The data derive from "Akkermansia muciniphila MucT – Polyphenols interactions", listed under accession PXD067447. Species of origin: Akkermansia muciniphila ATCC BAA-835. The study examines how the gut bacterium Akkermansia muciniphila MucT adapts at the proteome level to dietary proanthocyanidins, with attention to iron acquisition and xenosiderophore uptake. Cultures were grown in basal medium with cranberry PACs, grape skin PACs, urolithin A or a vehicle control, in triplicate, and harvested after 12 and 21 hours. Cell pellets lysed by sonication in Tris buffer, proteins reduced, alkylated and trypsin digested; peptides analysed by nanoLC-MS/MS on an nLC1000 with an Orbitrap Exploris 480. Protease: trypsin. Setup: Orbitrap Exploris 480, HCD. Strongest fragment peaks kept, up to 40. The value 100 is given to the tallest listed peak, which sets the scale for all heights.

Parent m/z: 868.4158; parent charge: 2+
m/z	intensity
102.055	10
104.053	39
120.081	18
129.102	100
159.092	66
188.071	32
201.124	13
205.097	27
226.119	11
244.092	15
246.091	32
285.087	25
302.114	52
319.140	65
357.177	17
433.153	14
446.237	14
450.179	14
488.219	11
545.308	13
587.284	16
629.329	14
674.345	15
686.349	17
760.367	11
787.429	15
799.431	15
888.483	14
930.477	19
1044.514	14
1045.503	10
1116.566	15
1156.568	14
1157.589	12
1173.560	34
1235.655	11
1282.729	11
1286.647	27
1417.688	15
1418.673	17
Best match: GLKTGNDLMNELMNW
Estimated confidence: secure, 99%
Other possibilities: nothing close
Mass error: +5.8 ppm | Backbone bonds with an ion: 8 of 14 | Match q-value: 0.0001 | Precursor neutral mass: 1734.817 Da
Fragment assignments:
159.092,immonium W
319.140,y_2
302.114,y_2-NH3
104.053,immonium M
1173.560,b_11
246.091,MN internal
1286.647,b_12
205.097,y_1
930.477,b_9
357.177,NEL internal
686.349,b_7
587.284,b_11²⁺
799.431,b_8
1417.688,b_13
244.092,NE internal
1044.514,b_10
450.179,y_3
433.153,y_3-NH3
488.219,LMNE internal
102.055,immonium E